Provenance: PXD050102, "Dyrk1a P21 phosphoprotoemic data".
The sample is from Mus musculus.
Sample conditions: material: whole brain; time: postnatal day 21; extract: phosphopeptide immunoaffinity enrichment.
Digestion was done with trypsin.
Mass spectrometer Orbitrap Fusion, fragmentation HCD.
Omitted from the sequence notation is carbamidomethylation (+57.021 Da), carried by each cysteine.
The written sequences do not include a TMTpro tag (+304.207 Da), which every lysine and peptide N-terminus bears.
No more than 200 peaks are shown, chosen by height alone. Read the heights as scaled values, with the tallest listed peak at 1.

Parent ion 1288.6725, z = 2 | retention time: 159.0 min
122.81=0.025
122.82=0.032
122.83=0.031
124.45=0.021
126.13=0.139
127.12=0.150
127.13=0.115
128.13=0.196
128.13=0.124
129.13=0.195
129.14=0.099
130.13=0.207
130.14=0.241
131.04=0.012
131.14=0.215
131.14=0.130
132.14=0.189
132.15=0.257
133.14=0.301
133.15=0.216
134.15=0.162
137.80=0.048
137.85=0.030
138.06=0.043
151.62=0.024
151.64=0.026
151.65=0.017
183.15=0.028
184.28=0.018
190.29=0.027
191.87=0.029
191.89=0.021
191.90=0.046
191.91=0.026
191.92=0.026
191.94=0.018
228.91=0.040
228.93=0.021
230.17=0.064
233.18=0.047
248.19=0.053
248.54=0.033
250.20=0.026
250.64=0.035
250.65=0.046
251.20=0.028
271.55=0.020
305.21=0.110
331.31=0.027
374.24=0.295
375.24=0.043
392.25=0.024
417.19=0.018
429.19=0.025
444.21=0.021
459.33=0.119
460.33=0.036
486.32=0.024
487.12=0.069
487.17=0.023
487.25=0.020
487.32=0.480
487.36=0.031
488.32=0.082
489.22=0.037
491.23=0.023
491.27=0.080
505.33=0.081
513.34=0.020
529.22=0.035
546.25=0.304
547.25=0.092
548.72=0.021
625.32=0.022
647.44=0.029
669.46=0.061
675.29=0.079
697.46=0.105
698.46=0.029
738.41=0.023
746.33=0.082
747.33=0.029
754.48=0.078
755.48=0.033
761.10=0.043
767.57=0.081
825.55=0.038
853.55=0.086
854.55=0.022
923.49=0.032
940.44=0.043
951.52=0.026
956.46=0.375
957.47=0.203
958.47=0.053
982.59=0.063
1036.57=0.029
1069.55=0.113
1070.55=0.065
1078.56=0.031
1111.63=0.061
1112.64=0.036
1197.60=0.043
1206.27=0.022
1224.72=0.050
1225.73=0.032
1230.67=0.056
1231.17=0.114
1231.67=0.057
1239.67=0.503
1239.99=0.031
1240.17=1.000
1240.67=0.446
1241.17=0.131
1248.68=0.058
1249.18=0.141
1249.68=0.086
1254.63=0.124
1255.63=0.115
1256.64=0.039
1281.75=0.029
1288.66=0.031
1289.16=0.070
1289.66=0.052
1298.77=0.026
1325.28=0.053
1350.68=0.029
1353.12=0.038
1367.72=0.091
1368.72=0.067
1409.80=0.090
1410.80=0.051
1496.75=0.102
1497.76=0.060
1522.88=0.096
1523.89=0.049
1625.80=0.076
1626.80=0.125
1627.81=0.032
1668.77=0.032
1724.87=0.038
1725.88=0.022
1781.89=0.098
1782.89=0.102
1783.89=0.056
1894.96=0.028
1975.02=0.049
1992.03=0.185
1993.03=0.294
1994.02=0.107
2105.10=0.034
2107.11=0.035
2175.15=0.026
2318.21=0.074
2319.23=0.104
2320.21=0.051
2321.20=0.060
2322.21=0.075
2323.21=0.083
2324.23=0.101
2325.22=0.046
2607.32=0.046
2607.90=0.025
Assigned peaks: {"489.22": "y4", "546.25": "y5", "675.29": "y6", "746.33": "y7", "956.46": "y9", "1069.55": "y10", "1197.60": "y11", "1254.63": "y12", "1367.72": "y13", "1496.75": "y14", "1625.80": "y15", "1724.87": "y16", "1781.89": "y17", "1894.96": "y18", "1992.03": "y19", "2105.10": "y20", "951.52": "b6", "529.22": "y5-NH3", "1350.68": "y13-NH3", "1975.02": "y19-NH3", "487.32": "b2-H3PO4", "697.46": "b4-H3PO4", "754.48": "b5-H3PO4", "853.55": "b6-H3PO4", "982.59": "b7-H3PO4", "1111.63": "b8-H3PO4", "1224.72": "b9-H3PO4", "1281.75": "b10-H3PO4", "1409.80": "b11-H3PO4", "1522.88": "b12-H3PO4", "1239.67": "precursor-H3PO4++", "1288.66": "precursor++", "625.32": "internal-PLGVEE", "305.21": "whole tag", "126.13": "reporter ion", "127.12": "reporter ion", "127.13": "reporter ion", "128.13": "reporter ion", "128.13": "reporter ion", "129.13": "reporter ion", "129.14": "reporter ion", "130.13": "reporter ion", "130.14": "reporter ion", "131.14": "reporter ion", "131.14": "reporter ion", "132.14": "reporter ion", "132.15": "reporter ion", "133.14": "reporter ion", "133.15": "reporter ion", "134.15": "reporter ion", "488.32": "b2-H3PO4 M+1", "547.25": "y5 M+1", "698.46": "b4-H3PO4 M+1", "747.33": "y7 M+1", "755.48": "b5-H3PO4 M+1", "854.55": "b6-H3PO4 M+1", "957.47": "y9 M+1", "958.47": "y9 M+2", "1070.55": "y10 M+1", "1112.64": "b8-H3PO4 M+1", "1225.73": "b9-H3PO4 M+1", "1240.17": "precursor-H3PO4++ M+1", "1240.67": "precursor-H3PO4++ M+2", "1241.17": "precursor-H3PO4++ M+3", "1255.63": "y12 M+1", "1256.64": "y12 M+2", "1289.16": "precursor++ M+1", "1289.66": "precursor++ M+2", "1368.72": "y13 M+1", "1410.80": "b11-H3PO4 M+1", "1497.76": "y14 M+1", "1523.89": "b12-H3PO4 M+1", "1626.80": "y15 M+1", "1627.81": "y15 M+2", "1725.88": "y16 M+1", "1782.89": "y17 M+1", "1783.89": "y17 M+2", "1993.03": "y19 M+1", "1994.02": "y19 M+2"}
Match: S[+79.9663]LPLGVEELGQLPLAEGPCGR, 99%
Molecular formula: C103[13C]7H184N27[15N]2O37PS; Monoisotopic mass: 2575.3042 Da; Precursor mass error: +10.2 ppm; Intensity explained: 73%; Bonds covered: 16 of 20; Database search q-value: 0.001; Protein match: Regulator of G-protein signaling 14 (Rgs14, P97492); Protein positions: 218-238; Neutral mass: 2575.330 Da